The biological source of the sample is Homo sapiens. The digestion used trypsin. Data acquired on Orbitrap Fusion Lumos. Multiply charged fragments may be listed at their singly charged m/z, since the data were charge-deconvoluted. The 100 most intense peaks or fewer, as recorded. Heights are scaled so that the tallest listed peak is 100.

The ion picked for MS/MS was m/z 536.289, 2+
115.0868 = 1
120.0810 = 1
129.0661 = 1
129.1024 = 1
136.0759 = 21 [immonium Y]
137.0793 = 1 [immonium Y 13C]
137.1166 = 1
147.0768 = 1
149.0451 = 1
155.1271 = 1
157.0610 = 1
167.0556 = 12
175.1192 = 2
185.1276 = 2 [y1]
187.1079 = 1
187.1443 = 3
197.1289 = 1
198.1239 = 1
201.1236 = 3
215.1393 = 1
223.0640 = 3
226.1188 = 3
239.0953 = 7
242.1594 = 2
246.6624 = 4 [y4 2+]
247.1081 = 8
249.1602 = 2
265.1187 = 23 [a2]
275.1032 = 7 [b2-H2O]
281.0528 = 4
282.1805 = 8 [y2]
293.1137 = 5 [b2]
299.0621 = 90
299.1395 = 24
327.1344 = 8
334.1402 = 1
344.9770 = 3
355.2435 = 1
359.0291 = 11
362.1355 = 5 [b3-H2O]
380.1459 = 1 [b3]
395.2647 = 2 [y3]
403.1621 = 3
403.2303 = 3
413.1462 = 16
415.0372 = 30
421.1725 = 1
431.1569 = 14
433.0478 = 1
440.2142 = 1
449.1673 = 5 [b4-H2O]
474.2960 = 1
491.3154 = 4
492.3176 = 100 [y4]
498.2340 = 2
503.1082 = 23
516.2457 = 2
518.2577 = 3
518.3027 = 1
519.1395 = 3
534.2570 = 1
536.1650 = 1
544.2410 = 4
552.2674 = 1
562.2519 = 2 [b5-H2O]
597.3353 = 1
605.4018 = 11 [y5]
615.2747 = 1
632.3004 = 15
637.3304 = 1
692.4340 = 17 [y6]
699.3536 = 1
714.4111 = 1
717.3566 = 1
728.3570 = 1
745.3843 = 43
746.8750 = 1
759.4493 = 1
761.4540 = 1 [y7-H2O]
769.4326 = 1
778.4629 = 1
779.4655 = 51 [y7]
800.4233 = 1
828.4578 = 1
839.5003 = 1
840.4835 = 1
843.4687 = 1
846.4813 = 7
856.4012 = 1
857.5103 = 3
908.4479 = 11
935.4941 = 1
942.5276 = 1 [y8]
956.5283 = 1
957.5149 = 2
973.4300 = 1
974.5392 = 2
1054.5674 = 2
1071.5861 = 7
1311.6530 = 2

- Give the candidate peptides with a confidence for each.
  EYSSLPLPR[+10.0083]
Certainty: 0.99

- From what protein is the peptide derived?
  Inositol 1,4,5-triphosphate receptor associated 2 (IRAG2, Q12912), residues 81 to 89.

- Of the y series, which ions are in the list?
  y1, y2, y3, y4, y5, y6, y7 and y8.